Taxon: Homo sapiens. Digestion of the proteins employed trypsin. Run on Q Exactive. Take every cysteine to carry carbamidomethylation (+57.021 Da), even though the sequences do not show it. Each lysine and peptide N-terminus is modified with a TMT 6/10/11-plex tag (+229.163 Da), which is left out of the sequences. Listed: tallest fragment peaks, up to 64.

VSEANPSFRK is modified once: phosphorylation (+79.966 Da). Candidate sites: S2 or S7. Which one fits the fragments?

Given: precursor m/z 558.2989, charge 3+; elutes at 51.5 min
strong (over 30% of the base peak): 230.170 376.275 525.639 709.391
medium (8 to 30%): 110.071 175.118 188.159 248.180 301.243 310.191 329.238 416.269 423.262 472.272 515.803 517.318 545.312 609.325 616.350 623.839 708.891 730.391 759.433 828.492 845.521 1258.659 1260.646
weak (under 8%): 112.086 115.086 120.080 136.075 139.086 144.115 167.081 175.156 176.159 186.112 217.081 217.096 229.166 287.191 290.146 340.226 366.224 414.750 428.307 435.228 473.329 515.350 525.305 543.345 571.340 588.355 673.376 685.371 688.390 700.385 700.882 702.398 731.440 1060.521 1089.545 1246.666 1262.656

The site is S7, and the peptide is written VSEANPS(ph)FRK. Ion(s) b(3)+ at 545.312, b(4)+ at 616.350 and b(5)+ at 730.391: match for S7, no match for S2.

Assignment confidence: 99%
Peak identities: y(1)+ (376.28) | y(3)++ (340.23) | b(1)+ (329.24) | b(2)+ (416.27) | b(3)+ (545.31) | b(4)+ (616.35) | b(5)+ (730.39) | y(2)-NH3+ (515.35) | y(5)-H3PO4+ (845.52) | y(5)-H3PO4++ (423.26) | y(7)-H3PO4++ (515.80) | y(9)-H3PO4+ (1246.67) | y(9)-H3PO4++ (623.84) | a(1)+ (301.24) | a(3)+ (517.32) | a(4)+ (588.36) | a(5)+ (702.40) | p-H3PO4+++ (525.64) | imm R-NH3 (112.09) | imm F (120.08) | whole tag (230.17)